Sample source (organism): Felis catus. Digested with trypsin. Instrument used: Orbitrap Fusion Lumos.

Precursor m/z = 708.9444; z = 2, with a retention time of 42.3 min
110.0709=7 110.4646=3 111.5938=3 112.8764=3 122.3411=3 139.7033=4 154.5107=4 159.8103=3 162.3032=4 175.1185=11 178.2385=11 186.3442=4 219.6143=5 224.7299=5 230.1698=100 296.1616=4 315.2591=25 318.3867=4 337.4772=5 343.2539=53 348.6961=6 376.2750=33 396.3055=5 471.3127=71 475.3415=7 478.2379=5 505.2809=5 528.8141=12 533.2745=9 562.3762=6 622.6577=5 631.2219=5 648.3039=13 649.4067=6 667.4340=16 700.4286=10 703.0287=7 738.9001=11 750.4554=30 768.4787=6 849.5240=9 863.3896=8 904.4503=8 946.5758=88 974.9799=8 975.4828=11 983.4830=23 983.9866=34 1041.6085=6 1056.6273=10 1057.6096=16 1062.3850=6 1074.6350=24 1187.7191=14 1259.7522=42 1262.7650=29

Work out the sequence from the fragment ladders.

Precursor neutral mass is 1415.874 Da (m/z 708.9444, charge state 2+).

With water plus a proton (19.018) as the starting point, the y ladder from the C-terminus reads:
y1 376.2750: +357.2572 = K(+229.16)
y2 475.3415: +99.0665 = V
y3 562.3762: +87.0347 = S
y4 649.4067: +87.0305 = S
y5 750.4554: +101.0487 = T
y6 849.5240: +99.0686 = V
y7 946.5758: +97.0518 = P
y8 1074.6350: +128.0592 = Q
From the final y ion to the whole peptide (MH+): 342.25 = L/I with the terminal +229.16

b series, reading in from the N-terminus, initial value a proton (1.007):
b1 343.2539: +342.2466 = L/I with the terminal +229.16
b2 471.3127: +128.0588 = Q
b4 667.4340: +196.1213 = possibly P + V
b5 768.4787: +101.0447 = T
b? 1041.6085: +273.1298 = possibly C(+57.02) + L/I, or S + W
End of the b ladder to MH+ - H2O: 357.26 = K(+229.16)

The matching sequence is (+229.16)-IQPVTSSVK(+229.16), which has a calculated mass of 1415.875 Da. The steps do not tell L from I, so the letters chosen there are not shown by the ladders.

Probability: 99%
Assignments: 230.1698 = cleaved tag, 315.2591 = a1, 343.2539 = b1, 376.2750 = y1, 471.3127 = b2, 475.3415 = y2, 528.8141 = y8-H2O++, 562.3762 = y3, 649.4067 = y4, 667.4340 = b4, 700.4286 = p-NH3++, 750.4554 = y5, 768.4787 = b5, 849.5240 = y6, 946.5758 = y7, 1041.6085 = b8, 1056.6273 = y8-H2O, 1057.6096 = y8-NH3, 1074.6350 = y8